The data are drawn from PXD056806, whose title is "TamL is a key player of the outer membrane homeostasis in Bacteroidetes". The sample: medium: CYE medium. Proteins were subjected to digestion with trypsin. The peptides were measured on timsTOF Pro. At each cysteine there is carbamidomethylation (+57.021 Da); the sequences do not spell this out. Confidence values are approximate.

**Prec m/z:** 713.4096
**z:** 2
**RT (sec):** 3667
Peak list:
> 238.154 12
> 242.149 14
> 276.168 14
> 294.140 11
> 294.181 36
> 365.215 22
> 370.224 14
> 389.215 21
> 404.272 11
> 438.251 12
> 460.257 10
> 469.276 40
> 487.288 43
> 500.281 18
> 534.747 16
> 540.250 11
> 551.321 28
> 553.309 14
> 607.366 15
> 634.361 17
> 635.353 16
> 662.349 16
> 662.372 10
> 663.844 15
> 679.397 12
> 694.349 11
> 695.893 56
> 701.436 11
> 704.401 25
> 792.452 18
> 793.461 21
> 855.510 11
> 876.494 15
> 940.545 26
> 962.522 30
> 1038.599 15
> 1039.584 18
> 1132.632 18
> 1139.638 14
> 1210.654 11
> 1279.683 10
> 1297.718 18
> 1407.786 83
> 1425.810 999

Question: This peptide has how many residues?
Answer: Residues: 13.

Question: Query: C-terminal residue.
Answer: Lysine, i.e. K.

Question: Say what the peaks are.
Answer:
294.181: y2
365.215: y3
551.321: y5
792.452: y7
1038.599: y9
1139.638: y10
1297.718: y12
487.288: b5
634.361: b6
438.251: b8^2
962.522: b9
1132.632: b11
1279.683: b12
276.168: y2-H2O
662.349: y6-NH3
469.276: b5-H2O
704.401: p-H2O^2
1425.810: p

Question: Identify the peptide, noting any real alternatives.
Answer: KSATVFLQSVAFK (confident, 99%)

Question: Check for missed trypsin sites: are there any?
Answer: 1 (after K1).